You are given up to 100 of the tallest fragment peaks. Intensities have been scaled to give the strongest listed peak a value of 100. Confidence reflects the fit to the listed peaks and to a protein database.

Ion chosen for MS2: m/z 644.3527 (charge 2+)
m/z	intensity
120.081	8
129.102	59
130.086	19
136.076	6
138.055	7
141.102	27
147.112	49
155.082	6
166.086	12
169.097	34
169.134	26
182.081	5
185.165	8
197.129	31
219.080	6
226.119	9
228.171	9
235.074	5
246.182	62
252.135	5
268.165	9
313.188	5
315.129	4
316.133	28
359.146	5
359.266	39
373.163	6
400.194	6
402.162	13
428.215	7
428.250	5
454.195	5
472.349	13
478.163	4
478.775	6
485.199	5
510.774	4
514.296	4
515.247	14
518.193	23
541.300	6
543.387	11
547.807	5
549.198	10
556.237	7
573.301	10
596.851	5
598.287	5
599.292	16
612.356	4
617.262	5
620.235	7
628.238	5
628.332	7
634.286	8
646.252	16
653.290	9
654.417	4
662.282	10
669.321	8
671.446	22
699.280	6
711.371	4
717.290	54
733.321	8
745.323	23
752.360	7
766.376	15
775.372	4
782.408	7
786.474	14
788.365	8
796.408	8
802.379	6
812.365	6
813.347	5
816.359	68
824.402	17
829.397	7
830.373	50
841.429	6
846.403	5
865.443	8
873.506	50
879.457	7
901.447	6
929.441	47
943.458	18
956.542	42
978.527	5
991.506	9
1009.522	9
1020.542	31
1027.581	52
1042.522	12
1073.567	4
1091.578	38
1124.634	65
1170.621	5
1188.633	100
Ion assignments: y1 = 147.112, y2 = 246.182, y3 = 359.266, y4 = 472.349, y5 = 543.387, y6 = 671.446, y7 = 786.474, y8 = 873.506, y9 = 1020.542, y9^2+ = 510.774, y10 = 1091.578, y11 = 1188.633, b2 = 197.129, b3 = 268.165, b6 = 617.262, b7 = 745.323, b8 = 816.359, b9 = 929.441, b10 = 1042.522, y1-H2O = 129.102, y1-NH3 = 130.086, y2-H2O = 228.171, y6-NH3 = 654.417, y8-H2O^2+ = 428.250, y9-CH4SO = 956.542, y9-CH4SO^2+ = 478.775, y10-CH4SO = 1027.581, y10-H2O = 1073.567, y11-CH4SO = 1124.634, y11-H2O = 1170.621, b8-CH4SO = 752.360, b9-CH4SO = 865.443, b10-CH4SO = 978.527, a2 = 169.134, a8 = 788.365, a9 = 901.447, precursor-CH4SO^2+ = 612.356, PA-CO internal = 141.102, PA internal = 169.097, AM(+15.99) internal = 219.080, M(+15.99)S internal = 235.074, QAI internal = 313.188, DQA internal = 315.129, PAM(+15.99) internal = 316.133, SDQA internal = 402.162, DQAI internal = 428.215, M(+15.99)SDQ internal = 478.163, PAM(+15.99)SD internal = 518.193, PAM(+15.99)SDQ internal = 646.252
Likeliest peptide: VPAM(+15.99)SDQAIIVK
Conf.: confident, 99%
Runners-up: n/a
Chemical formula: C56H98N14O18S
Bond coverage: 11 of 11
Protein match: Probable methylcrotonoyl-CoA carboxylase beta chain, mitochondrial (mccc-2, P34385)
Position in protein: 268-279
Precursor neutral mass: 1286.691 Da
Cleavage: one end was not made by the enzyme
Residues the ladder does not order: none

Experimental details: This one is from Caenorhabditis elegans. Sample details: strain: syp-4::ha(ie29); gfp::cosa-1(meIs8); genotype: HA-tagged SYP-4, GFP-tagged COSA-1; material: meiotic nuclei from germline; time: young adult (48 hours after L1); medium: peptone-enriched nematode growth medium with E. coli OP50; treatment: bait: anti-HA antibody (SYP-4::HA); extract: anti-HA immunoprecipitation, in-gel digestion. Proteins were digested with chymotrypsin.